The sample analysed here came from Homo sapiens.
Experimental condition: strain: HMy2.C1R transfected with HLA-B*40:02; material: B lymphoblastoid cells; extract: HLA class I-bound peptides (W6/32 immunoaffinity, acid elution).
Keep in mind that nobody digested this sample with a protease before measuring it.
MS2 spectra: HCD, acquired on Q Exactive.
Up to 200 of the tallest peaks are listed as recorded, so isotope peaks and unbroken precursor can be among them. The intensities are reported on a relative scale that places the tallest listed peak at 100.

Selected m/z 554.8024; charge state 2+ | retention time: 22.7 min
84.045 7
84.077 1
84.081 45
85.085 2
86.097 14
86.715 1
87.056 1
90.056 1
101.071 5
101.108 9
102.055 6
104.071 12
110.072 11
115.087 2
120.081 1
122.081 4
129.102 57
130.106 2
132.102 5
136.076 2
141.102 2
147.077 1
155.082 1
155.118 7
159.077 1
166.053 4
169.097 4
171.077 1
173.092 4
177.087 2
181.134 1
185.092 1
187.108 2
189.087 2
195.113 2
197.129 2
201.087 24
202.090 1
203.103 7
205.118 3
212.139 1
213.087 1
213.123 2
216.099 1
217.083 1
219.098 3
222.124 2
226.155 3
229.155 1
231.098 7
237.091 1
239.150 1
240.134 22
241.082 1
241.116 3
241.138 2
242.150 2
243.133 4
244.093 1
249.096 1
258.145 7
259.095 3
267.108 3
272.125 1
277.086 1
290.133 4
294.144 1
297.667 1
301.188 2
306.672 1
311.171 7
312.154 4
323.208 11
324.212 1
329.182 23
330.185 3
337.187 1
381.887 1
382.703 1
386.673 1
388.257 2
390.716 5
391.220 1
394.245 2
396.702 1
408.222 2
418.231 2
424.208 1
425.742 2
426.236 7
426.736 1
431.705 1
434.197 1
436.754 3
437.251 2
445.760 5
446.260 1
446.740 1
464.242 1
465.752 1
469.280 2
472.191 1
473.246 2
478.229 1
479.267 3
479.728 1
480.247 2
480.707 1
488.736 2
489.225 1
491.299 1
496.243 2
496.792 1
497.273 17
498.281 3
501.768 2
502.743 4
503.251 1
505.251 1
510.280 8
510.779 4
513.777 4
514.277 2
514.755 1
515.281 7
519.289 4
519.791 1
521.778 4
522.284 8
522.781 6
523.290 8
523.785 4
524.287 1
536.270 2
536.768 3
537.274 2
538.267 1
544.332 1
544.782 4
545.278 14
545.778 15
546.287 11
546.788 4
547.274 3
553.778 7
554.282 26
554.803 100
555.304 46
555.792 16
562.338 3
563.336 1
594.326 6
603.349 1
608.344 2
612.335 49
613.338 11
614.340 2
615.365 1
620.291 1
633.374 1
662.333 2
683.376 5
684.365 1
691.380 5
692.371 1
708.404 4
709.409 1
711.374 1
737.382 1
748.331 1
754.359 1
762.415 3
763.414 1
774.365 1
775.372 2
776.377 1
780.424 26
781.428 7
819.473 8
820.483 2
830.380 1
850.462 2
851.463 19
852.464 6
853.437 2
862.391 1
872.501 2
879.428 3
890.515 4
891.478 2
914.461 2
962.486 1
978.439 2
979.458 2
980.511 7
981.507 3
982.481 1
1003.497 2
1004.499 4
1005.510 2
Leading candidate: KEAPAPPKAEA, 0.99
Mods: none | Calculated monoisotopic mass: 1107.5924 Da | Precursor error: -2.0 ppm | Bonds covered: 10 of 10 | Taxon: Homo sapiens | Observed mass: 1107.590 Da
Peak annotations: 84.045 -> immonium E-H2O, 84.081 -> immonium K-NH3, 85.085 -> immonium K-NH3 isotope, 90.056 -> y1, 101.108 -> a1, 102.055 -> immonium E, 141.102 -> internal AP-CO, 169.097 -> internal AP, 195.113 -> internal PP, 201.087 -> y2-H2O, 202.090 -> y2-H2O isotope, 219.098 -> y2, 226.155 -> internal PK, 240.134 -> b2-H2O, 241.116 -> b2-NH3, 241.138 -> b2-H2O isotope, 258.145 -> b2, 272.125 -> y3-H2O, 290.133 -> y3, 297.667 -> b6++, 301.188 -> a3, 306.672 -> y6++, 311.171 -> b3-H2O, 312.154 -> b3-NH3, 323.208 -> internal PPK, 324.212 -> internal PPK isotope, 329.182 -> b3, 330.185 -> b3 isotope, 337.187 -> b7-H2O++, 390.716 -> y8++, 391.220 -> y8++ isotope, 394.245 -> internal APPK, 408.222 -> b4-H2O, 418.231 -> y4, 426.236 -> b4, 436.754 -> b9-H2O++, 437.251 -> b9-H2O++ isotope, 445.760 -> b9++, 446.260 -> b9++ isotope, 469.280 -> a5, 479.267 -> b5-H2O, 480.247 -> b5-NH3, 491.299 -> internal PAPPK, 497.273 -> b5, 498.281 -> b5 isotope, 501.768 -> b10-NH3++, 510.280 -> b10++, 510.779 -> b10++ isotope, 515.281 -> y5, 523.290 -> internal PPKAE, 554.803 -> precursor++, 555.304 -> precursor++ isotope, 562.338 -> internal PAPPKA, 563.336 -> internal PAPPKA isotope, 594.326 -> b6, 612.335 -> y6, 613.338 -> y6 isotope, 614.340 -> y6 2nd isotope, 683.376 -> y7, 691.380 -> b7, 762.415 -> y8-H2O, 763.414 -> y8-H2O isotope, 780.424 -> y8, 781.428 -> y8 isotope, 819.473 -> b8, 820.483 -> b8 isotope, 851.463 -> y9, 852.464 -> y9 isotope, 872.501 -> b9-H2O, 890.515 -> b9, 962.486 -> y10-H2O, 980.511 -> y10, 981.507 -> y10 isotope